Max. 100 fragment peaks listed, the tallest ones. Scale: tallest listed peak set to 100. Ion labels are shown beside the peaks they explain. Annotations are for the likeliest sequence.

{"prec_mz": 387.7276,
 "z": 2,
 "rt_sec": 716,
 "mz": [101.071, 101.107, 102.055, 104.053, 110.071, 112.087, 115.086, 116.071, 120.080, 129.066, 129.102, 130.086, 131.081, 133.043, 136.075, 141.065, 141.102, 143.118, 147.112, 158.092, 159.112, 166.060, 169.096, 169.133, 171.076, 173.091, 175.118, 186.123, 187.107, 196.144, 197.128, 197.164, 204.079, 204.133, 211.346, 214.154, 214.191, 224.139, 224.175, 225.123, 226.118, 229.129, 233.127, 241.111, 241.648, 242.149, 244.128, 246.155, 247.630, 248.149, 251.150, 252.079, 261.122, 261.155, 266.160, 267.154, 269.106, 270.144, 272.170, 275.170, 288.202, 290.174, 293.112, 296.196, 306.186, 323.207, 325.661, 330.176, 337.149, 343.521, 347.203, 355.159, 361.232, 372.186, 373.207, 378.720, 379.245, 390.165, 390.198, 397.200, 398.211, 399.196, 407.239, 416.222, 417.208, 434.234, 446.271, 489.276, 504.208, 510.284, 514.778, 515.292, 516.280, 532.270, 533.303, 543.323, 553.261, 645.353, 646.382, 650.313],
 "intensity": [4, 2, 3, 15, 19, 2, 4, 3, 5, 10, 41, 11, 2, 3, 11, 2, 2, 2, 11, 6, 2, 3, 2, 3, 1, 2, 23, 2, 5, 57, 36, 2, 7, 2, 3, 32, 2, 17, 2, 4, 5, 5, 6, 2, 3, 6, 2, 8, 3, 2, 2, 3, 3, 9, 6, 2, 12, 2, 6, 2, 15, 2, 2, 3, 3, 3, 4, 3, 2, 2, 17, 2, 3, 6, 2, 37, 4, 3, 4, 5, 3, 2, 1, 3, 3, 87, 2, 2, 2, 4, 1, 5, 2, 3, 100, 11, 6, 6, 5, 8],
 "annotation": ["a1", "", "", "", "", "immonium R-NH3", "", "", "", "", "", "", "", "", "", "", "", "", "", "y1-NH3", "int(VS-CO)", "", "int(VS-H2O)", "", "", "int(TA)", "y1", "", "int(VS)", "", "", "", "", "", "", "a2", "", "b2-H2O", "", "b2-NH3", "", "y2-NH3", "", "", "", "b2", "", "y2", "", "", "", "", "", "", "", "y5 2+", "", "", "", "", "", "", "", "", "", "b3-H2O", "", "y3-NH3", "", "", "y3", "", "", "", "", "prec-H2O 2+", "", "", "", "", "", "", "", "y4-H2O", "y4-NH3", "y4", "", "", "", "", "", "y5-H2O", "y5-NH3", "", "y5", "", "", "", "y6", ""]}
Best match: QIVSTAR
Posterior probability: 0.99
Mods: none | Formula: C32H59N11O11 | Calculated mass: 773.4396 Da | Precursor error: +1.4 ppm | Intensity explained: 46% | Bond coverage: 6 of 6 | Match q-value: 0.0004
Probable co-eluting peptide: MHKIPYENK [z=3] - y1 at 147.112, y2 at 261.155, b2 at 269.106, y3 at 390.198, b3 at 397.200, b4 at 510.284, y4 at 553.261, y5 at 650.313

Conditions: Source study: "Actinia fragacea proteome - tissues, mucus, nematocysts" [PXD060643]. The sample was taken from Actinia fragacea. The sample: material: nematocysts; extract: SDT buffer protein extract, trypsin digest. The peptides result from digestion with trypsin. MS/MS acquired on Q Exactive HF.